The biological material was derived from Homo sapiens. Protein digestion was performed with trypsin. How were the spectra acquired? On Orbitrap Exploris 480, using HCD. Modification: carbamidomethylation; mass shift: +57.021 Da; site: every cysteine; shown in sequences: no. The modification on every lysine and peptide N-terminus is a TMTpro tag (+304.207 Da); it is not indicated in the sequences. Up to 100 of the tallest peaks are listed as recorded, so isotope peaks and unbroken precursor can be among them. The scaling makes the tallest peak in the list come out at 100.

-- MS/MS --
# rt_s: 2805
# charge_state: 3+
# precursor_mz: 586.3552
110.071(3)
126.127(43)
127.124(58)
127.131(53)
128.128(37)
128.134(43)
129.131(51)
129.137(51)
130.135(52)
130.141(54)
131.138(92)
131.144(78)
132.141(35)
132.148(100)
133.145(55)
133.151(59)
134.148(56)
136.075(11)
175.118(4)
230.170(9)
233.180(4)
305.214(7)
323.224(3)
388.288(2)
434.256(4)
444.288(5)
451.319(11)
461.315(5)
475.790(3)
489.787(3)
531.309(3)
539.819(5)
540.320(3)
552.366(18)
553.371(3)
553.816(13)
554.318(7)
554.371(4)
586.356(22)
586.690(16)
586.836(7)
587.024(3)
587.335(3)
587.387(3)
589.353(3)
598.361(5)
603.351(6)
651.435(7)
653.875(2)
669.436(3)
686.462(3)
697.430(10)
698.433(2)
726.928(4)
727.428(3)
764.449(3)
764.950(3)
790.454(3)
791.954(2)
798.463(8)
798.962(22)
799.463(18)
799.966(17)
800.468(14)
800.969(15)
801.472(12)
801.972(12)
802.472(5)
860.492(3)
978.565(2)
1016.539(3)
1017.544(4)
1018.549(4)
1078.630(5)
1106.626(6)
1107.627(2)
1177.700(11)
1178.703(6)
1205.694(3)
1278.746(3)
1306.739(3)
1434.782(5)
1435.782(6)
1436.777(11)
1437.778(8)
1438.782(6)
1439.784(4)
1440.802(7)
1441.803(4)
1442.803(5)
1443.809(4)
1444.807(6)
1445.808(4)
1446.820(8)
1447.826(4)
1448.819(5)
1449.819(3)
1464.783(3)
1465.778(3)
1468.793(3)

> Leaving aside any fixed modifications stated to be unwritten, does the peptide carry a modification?
No modifications to list.

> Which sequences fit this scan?
RPGVYTQVTK, almost certain, 99%

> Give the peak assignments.
reporter ion	132.15
reporter ion	131.14
reporter ion	131.14
reporter ion	133.15
reporter ion	127.12
reporter ion	134.15
reporter ion	133.15
reporter ion	130.14
reporter ion	127.13
reporter ion	130.14
reporter ion	129.13
reporter ion	129.14
reporter ion	128.13
reporter ion	126.13
reporter ion	128.13
reporter ion	132.14
precursor^3	586.36
y2	552.37
precursor^3 isotope	586.69
b7^2	553.82
a8	1177.70
imm. Y	136.08
y1	451.32
b4-NH3	697.43
b7^2 isotope	554.32
tag ion	305.21
y3	651.44
a8 isotope	1178.70
b7	1106.63
b8^2	603.35
a7	1078.63
b1	461.32
b3-NH3	598.36
b8	1205.69
precursor^3 2nd isotope	587.02
b5-NH3	860.49
y9-H2O	1278.75
b6^2	489.79
y2 isotope	553.37
b9	1306.74
b4-NH3 isotope	698.43
b9^2	653.88
b6	978.57
b7 isotope	1107.63